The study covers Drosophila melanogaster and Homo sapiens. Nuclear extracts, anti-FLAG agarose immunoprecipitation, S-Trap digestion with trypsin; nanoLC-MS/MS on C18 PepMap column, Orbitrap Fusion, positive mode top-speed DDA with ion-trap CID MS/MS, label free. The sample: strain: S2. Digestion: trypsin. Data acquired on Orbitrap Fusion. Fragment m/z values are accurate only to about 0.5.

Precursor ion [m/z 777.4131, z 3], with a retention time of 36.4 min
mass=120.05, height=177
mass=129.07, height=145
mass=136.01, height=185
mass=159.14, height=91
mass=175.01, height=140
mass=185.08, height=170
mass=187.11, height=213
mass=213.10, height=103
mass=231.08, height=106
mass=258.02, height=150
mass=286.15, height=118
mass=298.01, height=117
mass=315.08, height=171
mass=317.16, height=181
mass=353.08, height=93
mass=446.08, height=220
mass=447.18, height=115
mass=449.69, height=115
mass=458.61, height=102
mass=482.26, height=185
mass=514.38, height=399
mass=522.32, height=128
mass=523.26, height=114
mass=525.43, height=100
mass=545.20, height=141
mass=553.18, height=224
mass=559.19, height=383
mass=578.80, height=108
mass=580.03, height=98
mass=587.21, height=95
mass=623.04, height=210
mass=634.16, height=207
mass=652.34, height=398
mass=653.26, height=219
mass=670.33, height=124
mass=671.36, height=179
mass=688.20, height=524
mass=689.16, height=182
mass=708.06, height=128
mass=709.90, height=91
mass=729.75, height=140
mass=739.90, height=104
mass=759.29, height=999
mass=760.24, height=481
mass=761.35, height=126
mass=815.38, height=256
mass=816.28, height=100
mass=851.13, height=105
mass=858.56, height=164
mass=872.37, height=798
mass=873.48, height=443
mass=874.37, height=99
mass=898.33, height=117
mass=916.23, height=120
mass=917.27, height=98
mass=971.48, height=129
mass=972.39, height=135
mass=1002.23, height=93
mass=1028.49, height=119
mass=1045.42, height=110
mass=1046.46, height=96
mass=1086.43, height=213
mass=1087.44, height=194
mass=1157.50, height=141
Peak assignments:
mz,ion
175.01,y_1 +R
317.16,y_3 +AA
159.14,y_3++
446.08,y_4 +E
559.19,y_5 +L
688.20,y_6 +E
759.29,y_7 +A
872.37,y_8 +L
971.48,y_9 +V
1086.43,y_10 +D
1157.50,y_11 +A
708.06,y_13++ +EQ
482.26,b_5
553.18,b_6 +A
652.34,b_7 +V
815.38,b_8 +Y
1045.42,b_10 +TE
587.21,b_11++ +Q
623.04,b_12++ +A
729.75,b_14++ +DV
136.01,Imm-Y
653.26,b_7 iso1
689.16,y_6 iso1
760.24,y_7 iso1
816.28,b_8 iso1
873.48,y_8 iso1
Match: TPIGLAVYTEQADVLAELEAAR (prob. 98%)
Mods: none
Formula: C103H168N26O35
Precursor error: +0.4 ppm
Measured neutral mass: 2329.217 Da